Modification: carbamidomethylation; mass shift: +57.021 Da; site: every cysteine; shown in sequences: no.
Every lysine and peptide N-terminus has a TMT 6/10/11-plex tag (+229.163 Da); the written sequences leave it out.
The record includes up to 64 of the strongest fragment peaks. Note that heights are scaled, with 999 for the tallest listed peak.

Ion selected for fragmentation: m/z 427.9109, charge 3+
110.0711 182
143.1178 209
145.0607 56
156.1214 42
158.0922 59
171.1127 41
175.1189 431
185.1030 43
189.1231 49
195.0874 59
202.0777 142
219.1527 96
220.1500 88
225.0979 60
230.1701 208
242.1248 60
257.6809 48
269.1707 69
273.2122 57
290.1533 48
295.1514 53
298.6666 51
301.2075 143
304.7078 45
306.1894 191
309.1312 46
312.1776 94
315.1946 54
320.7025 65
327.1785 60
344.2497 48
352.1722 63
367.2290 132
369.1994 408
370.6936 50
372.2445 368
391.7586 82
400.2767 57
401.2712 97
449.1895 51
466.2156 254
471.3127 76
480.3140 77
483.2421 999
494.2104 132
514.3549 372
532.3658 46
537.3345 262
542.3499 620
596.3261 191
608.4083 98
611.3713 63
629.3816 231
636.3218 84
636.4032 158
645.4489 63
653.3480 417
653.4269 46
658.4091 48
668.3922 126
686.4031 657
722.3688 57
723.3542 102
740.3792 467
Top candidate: AAGISGLNGHR (prob. 99%)
Modified residues: only the fixed ones
Formula: C51[13C]4H93N18[15N]O16
Precursor mass error: -3.4 ppm
Intensity explained: 77%
Annotation:
110.0711 182 Imm-H
143.1178 209 internal GI-CO
145.0607 56 internal SG
156.1214 42 ?
158.0922 59 y1-NH3+
171.1127 41 internal GI
175.1189 431 y1+
185.1030 43 y3++
189.1231 49 ?
195.0874 59 internal GH
202.0777 142 ?
219.1527 96 ?
220.1500 88 ?
225.0979 60 ?
230.1701 208 tag ion
242.1248 60 y4++
257.6809 48 ?
269.1707 69 ?
273.2122 57 a1+
290.1533 48 y5-NH3++
295.1514 53 y2-NH3+
298.6666 51 y5++
301.2075 143 b1+
304.7078 45 ?
306.1894 191 ?
309.1312 46 internal NGH
312.1776 94 y2+
315.1946 54 ?
320.7025 65 ?
327.1785 60 y6++
344.2497 48 a2+
352.1722 63 y3-NH3+
367.2290 132 ?
369.1994 408 y3+
370.6936 50 y7++
372.2445 368 b2+
391.7586 82 ?
400.2767 57 ?
401.2712 97 a3+
449.1895 51 ?
466.2156 254 y4-NH3+
471.3127 76 ?
480.3140 77 ?
483.2421 999 y4+
494.2104 132 ?
514.3549 372 a4+
532.3658 46 ?
537.3345 262 ?
542.3499 620 b4+
596.3261 191 y5+
608.4083 98 ?
611.3713 63 b5-H2O+
629.3816 231 b5+
636.3218 84 y6-NH3+
636.4032 158 ?
645.4489 63 ?
653.3480 417 y6+
653.4269 46 ?
658.4091 48 a6+
668.3922 126 b6-H2O+
686.4031 657 b6+
722.3688 57 y7-H2O+
723.3542 102 y7-NH3+
740.3792 467 y7+

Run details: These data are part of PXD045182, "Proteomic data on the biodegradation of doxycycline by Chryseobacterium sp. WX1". The sample under study is from Chryseobacterium sp. P567. Conditions of this sample: strain: WX1; material: cells; time: 24 h; medium: doxycycline degradation medium. The proteins underwent trypsin digestion. The peptide ions were fragmented by HCD; the mass spectrometer was Orbitrap Exploris 480.